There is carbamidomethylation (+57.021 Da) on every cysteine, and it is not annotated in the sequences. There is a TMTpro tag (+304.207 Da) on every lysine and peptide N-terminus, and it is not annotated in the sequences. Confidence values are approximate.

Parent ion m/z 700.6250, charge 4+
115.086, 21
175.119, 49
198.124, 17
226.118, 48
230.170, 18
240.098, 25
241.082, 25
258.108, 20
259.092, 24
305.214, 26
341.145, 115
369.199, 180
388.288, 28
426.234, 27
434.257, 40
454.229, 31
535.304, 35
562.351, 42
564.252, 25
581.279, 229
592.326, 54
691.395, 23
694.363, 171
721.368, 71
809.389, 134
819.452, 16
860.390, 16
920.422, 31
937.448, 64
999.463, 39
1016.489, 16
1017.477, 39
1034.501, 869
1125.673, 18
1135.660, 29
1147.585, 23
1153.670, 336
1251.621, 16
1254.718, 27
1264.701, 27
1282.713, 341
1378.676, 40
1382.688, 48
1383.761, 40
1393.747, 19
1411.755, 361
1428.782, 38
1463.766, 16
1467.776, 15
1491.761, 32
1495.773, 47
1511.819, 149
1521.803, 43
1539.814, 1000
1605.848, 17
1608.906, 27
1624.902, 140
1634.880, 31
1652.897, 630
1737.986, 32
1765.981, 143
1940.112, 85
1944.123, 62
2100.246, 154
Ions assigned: {"y1+": 175.119, "y3+": 369.199, "y5+": 581.279, "y6+": 694.363, "y7+": 809.389, "y8+": 937.448, "y9+": 1034.501, "y10+": 1147.585, "b1+": 434.257, "b2+": 535.304, "b3+": 592.326, "b4+": 721.368, "b5+": 1153.670, "b6+": 1282.713, "b7+": 1411.755, "b8+": 1539.814, "b9+": 1652.897, "b10+": 1765.981, "y5-NH3+": 564.252, "y8-NH3+": 920.422, "y9-H2O+": 1016.489, "y9-NH3+": 1017.477, "b5-H2O+": 1135.660, "b6-H2O+": 1264.701, "b7-H2O+": 1393.747, "b8-H2O+": 1521.803, "b9-H2O+": 1634.880, "a5+": 1125.673, "a6+": 1254.718, "a7+": 1383.761, "a8+": 1511.819, "a9+": 1624.902, "a10+": 1737.986, "int PQ-CO": 198.124, "int PQ": 226.118, "int EQ-H2O": 240.098, "int EE-H2O": 241.082, "int EQ": 258.108, "int EE": 259.092, "int PQD": 341.145, "int IPQD": 454.229, "int EK": 562.351, "int EKE": 691.395, "int KEEQ": 819.452, "cleaved tag": 305.214}
Proposed peptide: ETGEKEEQLIPQDIPDGHR, confident, 99%
Chemical formula: C108[13C]14H197N29[15N]4O41
Precursor mass error: +0.5 ppm
Matched intensity: 89%
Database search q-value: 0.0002
Protein: Family with sequence similarity 117, member B (Fam117b, F1M8D5)
Residues: 354-372
Taxon: Rattus norvegicus
Observed mass: 2798.471 Da
Residues whose order the peaks leave open: P15-D16, G17-H18

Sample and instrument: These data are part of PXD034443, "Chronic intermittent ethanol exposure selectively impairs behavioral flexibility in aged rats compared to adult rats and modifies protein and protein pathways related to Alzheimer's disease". The material is from Rattus norvegicus. Experimental condition: material: hippocampus; time: aged (70 weeks old at start); tmt mix: ethanol gavage and water gavage rats; fraction: 11. Digestion was done with trypsin. Measured on Q Exactive HF.